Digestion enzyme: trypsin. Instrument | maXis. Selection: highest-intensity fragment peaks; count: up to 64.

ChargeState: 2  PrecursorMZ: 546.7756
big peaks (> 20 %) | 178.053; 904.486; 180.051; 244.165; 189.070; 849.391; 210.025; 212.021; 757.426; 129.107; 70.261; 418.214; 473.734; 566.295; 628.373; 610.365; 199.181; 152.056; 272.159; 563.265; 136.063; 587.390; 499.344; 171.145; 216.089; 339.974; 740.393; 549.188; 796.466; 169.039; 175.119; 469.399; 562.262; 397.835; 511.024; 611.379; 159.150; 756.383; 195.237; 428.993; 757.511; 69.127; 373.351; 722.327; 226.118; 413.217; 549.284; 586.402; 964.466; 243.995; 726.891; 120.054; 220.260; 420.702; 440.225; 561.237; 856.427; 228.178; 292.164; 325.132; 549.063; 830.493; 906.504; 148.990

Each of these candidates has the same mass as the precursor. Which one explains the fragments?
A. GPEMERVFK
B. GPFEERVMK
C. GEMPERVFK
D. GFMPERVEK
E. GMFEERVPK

E. Match counts for b and y ions: 1 for A, 1 for B, 2 for C, 2 for D and 8 for E.

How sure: confident, 99%
Peak assignments:
mz,ion
244.165,y2
499.344,y4
628.373,y5
757.426,y6
904.486,y7
189.070,b2
849.391,b7
473.734,b8++
610.365,y5-H2O
740.393,y6-NH3
562.262,internal FEER